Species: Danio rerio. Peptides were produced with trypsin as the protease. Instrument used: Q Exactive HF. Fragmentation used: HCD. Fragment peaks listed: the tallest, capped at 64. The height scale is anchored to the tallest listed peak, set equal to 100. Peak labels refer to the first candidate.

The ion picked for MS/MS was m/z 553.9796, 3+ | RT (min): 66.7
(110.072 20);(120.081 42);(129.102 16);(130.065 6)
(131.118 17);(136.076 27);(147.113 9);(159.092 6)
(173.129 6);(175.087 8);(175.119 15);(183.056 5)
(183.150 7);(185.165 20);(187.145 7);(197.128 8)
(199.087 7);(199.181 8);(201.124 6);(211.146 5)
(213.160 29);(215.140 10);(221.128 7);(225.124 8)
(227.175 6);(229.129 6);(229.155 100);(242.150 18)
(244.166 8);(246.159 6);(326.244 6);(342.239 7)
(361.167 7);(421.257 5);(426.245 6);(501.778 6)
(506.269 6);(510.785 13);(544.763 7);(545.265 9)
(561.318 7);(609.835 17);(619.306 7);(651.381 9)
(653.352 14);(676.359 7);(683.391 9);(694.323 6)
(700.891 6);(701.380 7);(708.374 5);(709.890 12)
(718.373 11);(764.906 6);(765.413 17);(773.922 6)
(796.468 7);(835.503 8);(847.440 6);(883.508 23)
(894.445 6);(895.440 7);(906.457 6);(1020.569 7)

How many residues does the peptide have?
It has 14 residues.

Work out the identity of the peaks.
175.12 is y1 +R | 421.26 is y3 +FV | 683.39 is y5 +YV | 796.47 is y6 +L | 883.51 is y7 +S | 1020.57 is y8 +H | 510.79 is y8^2 | 609.84 is y10^2 +PT | 653.35 is y11^2 +S | 709.89 is y12^2 +L | 773.92 is y13^2 +Q | 242.15 is b2 +IQ | 501.78 is y8-H2O^2 | 700.89 is y12-H2O^2 | 701.38 is y12-NH3^2 | 765.41 is y13-NH3^2 | 225.12 is b2-NH3 | 847.44 is b8-NH3 | 173.13 is internal LS-CO | 201.12 is internal LS | 110.07 is immonium H | 120.08 is immonium F | 136.08 is immonium Y

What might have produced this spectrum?
#1 IQLSPTHSLYVFVR (99%)

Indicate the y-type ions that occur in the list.
y1, y3, y5, y6, y7, y8, y10, y11, y12 and y13.

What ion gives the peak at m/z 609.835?
m/z 609.835 is y10^2: the last 10 residues (PTHSLYVFVR), charge 2+.

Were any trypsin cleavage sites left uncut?
No.